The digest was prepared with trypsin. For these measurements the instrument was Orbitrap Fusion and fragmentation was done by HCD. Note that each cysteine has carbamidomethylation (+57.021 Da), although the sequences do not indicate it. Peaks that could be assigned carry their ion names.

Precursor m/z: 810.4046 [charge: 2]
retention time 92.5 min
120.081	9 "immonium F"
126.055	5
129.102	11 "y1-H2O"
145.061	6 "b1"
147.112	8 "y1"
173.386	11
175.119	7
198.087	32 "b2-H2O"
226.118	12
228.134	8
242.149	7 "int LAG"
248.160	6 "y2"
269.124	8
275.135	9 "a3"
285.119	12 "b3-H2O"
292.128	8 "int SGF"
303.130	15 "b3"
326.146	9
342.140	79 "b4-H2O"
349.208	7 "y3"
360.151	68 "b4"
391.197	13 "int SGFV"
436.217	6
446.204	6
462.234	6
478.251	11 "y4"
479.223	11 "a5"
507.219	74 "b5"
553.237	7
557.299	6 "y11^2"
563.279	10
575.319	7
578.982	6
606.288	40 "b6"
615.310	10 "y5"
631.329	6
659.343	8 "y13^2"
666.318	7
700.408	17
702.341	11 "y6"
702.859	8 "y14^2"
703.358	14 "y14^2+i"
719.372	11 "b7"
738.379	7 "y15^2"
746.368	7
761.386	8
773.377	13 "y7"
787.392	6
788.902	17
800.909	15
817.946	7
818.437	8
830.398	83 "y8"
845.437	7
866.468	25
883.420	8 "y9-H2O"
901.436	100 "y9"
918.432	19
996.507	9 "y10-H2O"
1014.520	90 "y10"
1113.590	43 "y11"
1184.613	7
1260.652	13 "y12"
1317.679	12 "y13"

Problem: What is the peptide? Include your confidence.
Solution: {"[Carbamyl]-TASGFVLAGASHETTK": "good, 90%"}

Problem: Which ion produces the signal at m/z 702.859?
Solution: Identity of m/z 702.859: y14^2 - the last 14 residues (SGFVLAGASHETTK), charge 2+.

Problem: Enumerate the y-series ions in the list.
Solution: y1, y2, y3, y4, y5, y6, y7, y8, y9, y10, y11, y12, y13, y14 and y15.

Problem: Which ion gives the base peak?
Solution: That's y9 at m/z 901.436, in other words the last 9 residues (AGASHETTK), charge 1+.